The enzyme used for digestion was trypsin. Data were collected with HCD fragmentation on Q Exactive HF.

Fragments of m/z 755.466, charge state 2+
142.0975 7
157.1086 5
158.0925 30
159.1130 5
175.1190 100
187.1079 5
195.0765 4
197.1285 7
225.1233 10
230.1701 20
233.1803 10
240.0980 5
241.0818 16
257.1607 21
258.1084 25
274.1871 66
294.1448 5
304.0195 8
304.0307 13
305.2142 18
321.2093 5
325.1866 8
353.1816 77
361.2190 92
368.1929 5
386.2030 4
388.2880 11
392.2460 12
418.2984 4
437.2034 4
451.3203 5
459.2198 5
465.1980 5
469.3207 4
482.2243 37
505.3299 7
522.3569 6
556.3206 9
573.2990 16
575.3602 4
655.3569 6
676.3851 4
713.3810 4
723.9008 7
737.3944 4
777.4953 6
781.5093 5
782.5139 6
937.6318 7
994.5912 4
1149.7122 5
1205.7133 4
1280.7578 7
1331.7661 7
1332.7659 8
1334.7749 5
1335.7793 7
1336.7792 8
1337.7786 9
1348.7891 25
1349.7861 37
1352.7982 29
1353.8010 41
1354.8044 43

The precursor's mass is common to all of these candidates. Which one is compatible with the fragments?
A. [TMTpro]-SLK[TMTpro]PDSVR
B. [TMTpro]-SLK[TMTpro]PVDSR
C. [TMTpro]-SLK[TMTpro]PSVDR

Candidate A.

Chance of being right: 0.99
Labelled peaks: 157.1086 y1-H2O, 158.0925 y1-NH3, 175.1190 y1, 257.1607 y2-NH3, 274.1871 y2, 305.2142 cleaved tag, 361.2190 y3, 392.2460 b1, 459.2198 y4-NH3, 505.3299 b2, 573.2990 y5, 575.3602 b5(2+), 937.6318 b3, 1149.7122 b5